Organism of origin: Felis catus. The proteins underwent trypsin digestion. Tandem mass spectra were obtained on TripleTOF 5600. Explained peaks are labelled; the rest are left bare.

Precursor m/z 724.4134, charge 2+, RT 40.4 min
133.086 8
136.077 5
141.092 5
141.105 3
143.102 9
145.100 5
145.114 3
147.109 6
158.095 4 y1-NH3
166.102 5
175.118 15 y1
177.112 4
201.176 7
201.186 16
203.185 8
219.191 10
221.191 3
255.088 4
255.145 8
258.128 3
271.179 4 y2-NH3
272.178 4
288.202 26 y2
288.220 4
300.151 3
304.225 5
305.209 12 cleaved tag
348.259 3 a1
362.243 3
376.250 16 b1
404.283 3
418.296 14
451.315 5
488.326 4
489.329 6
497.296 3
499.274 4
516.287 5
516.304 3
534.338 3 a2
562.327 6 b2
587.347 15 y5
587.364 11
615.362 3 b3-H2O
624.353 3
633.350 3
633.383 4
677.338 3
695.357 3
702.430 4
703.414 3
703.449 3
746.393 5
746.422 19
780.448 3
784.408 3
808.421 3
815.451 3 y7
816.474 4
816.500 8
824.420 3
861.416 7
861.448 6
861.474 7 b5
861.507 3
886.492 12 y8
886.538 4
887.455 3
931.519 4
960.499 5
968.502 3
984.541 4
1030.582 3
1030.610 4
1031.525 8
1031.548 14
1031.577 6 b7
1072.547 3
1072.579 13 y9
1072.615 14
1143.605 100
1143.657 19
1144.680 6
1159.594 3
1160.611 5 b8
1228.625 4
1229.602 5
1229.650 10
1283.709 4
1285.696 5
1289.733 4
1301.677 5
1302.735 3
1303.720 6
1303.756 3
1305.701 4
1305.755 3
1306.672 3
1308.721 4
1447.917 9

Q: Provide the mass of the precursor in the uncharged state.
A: The value is 1446.812 Da, the product of (m/z − 1.00728) and 2.

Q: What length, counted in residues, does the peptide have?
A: It contains 10 residues.

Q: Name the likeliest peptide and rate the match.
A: [iTRAQ8plex]-AWALDVAELR
How sure: 0.99

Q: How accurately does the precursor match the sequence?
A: The expected m/z is 724.4142, making the error -1.0 ppm.

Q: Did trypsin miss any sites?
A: The peptide contains none.

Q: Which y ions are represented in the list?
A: y1, y2, y5, y7, y8 and y9.